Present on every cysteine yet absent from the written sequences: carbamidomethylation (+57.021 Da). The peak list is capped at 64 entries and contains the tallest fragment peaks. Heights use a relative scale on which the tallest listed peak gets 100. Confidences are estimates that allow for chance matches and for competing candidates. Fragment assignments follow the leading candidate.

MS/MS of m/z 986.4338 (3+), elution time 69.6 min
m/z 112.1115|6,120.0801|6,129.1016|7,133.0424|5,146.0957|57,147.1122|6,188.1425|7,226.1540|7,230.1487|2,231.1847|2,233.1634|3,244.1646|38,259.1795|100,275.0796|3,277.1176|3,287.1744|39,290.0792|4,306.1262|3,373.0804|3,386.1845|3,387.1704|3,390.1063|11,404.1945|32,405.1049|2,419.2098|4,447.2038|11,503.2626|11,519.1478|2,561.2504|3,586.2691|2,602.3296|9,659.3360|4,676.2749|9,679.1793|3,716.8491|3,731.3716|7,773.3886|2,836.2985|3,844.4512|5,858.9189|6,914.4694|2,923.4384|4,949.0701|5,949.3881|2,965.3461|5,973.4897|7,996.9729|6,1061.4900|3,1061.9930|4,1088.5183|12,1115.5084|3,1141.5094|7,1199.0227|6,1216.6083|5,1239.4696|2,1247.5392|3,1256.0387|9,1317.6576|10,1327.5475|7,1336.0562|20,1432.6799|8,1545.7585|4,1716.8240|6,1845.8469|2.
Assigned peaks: a2 at 259.1795; b2 at 287.1744; y2 at 244.1646; y3 at 404.1945; y22(2+) at 1336.0562; y9 at 1088.5183; int CND at 390.1063; b3 at 447.2038; y4 at 503.2626; y11 at 1317.6576; y5 at 602.3296; y21(2+) at 1256.0387; b5 at 676.2749; y12 at 1432.6799; y22-NH3(2+) at 1327.5475; y6 at 731.3716; y19(2+) at 1141.5094; y8 at 973.4897; y1-H2O at 129.1016; y2-H2O at 226.1540; y17(2+) at 996.9729; y20(2+) at 1199.0227; y15 at 1716.8240; imm F at 120.0801; a1 at 112.1115; y1 at 147.1122; y15(2+) at 858.9189; y10 at 1216.6083; y7 at 844.4512; imm C(cam) at 133.0424; b7 at 965.3461; y18(2+) iso1 at 1061.9930; y16(2+) at 923.4384; y11(2+) at 659.3360; int CE at 290.0792; y13 at 1545.7585; a3 at 419.2098; y3-NH3 at 387.1704; int CN at 275.0796; b4 at 561.2504; y18(2+) at 1061.4900; y3-H2O at 386.1845; b6 at 836.2985; y21-NH3(2+) at 1247.5392; y12(2+) at 716.8491; int EF at 277.1176; y13(2+) at 773.3886; int DCE at 405.1049; int NDCE at 519.1478; int TK at 230.1487; y16 at 1845.8469
Proposed peptides:
1. [Delta:H(2)C(2)]-IFCNDCEFEGNLDTKDELEVVCPK [85%]
2. another sequence or form [15%]
PTMs: an acetaldehyde adduct on the N-terminus; Theoretical neutral mass: 2956.2929 Da; Precursor error: -4.5 ppm; Intensity explained: 84%; Bonds covered: 21 of 23; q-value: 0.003; Order taken from the database: I1-F2, G10-N11

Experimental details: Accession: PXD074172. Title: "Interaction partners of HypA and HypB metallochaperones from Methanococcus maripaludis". The origin of the sample is Methanococcus maripaludis. Sample details: material: Strep-Tactin affinity-purified protein complexes. Enzyme: trypsin. Instrument: Orbitrap Fusion Lumos.